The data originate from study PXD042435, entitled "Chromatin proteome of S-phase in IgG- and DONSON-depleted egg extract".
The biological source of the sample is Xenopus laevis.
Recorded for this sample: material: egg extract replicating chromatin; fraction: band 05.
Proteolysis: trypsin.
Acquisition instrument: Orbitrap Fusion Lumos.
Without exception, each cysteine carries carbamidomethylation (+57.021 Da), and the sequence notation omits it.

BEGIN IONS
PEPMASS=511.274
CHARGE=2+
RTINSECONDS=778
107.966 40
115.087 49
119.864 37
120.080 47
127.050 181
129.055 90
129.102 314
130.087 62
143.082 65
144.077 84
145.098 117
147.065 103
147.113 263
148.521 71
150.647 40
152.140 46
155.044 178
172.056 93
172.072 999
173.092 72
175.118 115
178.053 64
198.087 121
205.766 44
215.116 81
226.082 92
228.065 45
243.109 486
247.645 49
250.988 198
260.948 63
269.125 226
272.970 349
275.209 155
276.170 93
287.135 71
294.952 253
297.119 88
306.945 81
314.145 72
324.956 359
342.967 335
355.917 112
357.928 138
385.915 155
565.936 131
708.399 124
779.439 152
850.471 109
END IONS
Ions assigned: 115.087 -> int. AA-CO; 120.080 -> immonium F; 129.102 -> y1-H2O+; 130.087 -> y1-NH3+; 143.082 -> int. AA; 144.077 -> a2+; 145.098 -> int. AT-CO; 147.113 -> y1+; 155.044 -> b2-NH3+; 172.072 -> b2+; 173.092 -> int. AT; 215.116 -> a3+; 226.082 -> b3-NH3+; 243.109 -> b3+; 269.125 -> int. ATN-H2O; 275.209 -> y2+; 276.170 -> int. FK; 287.135 -> int. ATN; 297.119 -> b4-NH3+; 314.145 -> b4+; 708.399 -> y6+; 779.439 -> y7+; 850.471 -> y8+
Peptide call: GNAATNAFKK
Probability correct: 0.99
Modifications: none; Elemental formula: C44H72N14O14; Calculated mass: 1020.5352 Da; Matched intensity: 55%; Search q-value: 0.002; From protein: Bifunctional 3'-5' exonuclease/ATP-dependent helicase WRN (FFA-1, Q6GPM6); Taxon: Xenopus laevis; Neutral mass: 1020.533 Da; Stretches of unproven order: G1-N2, T5-F8